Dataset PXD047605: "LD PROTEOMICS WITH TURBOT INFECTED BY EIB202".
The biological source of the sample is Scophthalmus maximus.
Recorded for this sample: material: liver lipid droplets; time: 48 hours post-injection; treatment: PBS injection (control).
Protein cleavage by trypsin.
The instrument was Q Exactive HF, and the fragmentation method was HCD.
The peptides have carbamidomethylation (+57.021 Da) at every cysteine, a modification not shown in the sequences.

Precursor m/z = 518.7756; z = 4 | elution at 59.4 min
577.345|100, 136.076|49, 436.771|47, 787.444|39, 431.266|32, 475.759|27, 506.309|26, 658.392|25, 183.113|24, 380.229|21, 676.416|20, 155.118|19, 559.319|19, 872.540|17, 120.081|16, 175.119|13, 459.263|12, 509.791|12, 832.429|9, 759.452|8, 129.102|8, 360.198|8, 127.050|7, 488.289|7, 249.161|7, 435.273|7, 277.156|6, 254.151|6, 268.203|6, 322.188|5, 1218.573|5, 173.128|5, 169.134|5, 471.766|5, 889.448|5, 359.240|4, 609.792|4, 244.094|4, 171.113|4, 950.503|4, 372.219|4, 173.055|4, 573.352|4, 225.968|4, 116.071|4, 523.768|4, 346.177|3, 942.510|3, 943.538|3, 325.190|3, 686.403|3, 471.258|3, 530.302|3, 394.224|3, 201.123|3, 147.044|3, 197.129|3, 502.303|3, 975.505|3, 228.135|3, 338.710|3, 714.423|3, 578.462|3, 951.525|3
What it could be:
#1 GDVDPHQLLQDPVVAEIAR (confidence 90%)
Elemental formula: C90H146N26O30 | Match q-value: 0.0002 | Neutral mass: 2071.073 Da
Fragment ions:
175.12: y1+
359.24: y3+
488.29: y4+
559.32: y5+
658.39: y6+
530.30: y14+++
475.76: y17++++
173.06: b2+
1218.57: b11+
609.79: b11++
471.26: y4-NH3+
951.53: y9-H2O+